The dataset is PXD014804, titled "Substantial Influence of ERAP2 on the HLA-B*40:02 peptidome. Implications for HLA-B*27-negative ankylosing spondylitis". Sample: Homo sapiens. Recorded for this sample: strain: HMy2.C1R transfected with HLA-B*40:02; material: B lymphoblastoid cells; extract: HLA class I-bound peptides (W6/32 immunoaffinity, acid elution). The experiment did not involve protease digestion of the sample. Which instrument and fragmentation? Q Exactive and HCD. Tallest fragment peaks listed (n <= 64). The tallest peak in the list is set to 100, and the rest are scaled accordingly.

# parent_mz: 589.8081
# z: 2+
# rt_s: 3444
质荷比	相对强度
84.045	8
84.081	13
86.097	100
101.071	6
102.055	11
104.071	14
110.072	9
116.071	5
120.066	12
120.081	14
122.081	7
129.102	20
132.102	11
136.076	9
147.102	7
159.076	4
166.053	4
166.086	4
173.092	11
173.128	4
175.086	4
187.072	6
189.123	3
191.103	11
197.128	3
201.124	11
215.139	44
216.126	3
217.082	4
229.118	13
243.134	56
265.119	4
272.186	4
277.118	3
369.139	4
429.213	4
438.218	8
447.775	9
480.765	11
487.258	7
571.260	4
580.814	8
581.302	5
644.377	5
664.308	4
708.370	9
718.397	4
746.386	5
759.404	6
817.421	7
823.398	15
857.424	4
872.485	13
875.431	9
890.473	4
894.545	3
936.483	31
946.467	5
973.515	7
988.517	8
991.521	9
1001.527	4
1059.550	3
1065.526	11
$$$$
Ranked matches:
* IELDM[Oxidation]RTIAT | almost certain
Modifications: oxidation on M5
Molecular formula: C49H87N13O18S
Monoisotopic mass: 1177.6013 Da
Error: +0.3 ppm
Bonds covered: 7 of 9
From protein: Biogenesis of lysosome-related organelles complex 1 subunit 1 (BLOC1S1, P78537)
Position in protein: 129-138
Protein's organism: Homo sapiens
Order taken from the database: M5-T7
Ions assigned:
imm E-H2O 84.045
imm L/I 86.097
y1-H2O+ 102.055
y1+ 120.066
y2-H2O+ 173.092
y2+ 191.103
internal LD-CO 201.124
a2+ 215.139
internal LD 229.118
b2+ 243.134
b7-H2O++ 429.213
b7++ 438.218
y6-CH4SO+ 644.377
y6+ 708.370
y7-CH4SO+ 759.404
y7+ 823.398
b7-H2O+ 857.424
y8-CH4SO+ 872.485
b7+ 875.431
y8+ 936.483
b8+ 988.517
y9-CH4SO+ 1001.527
b9+ 1059.550
y9+ 1065.526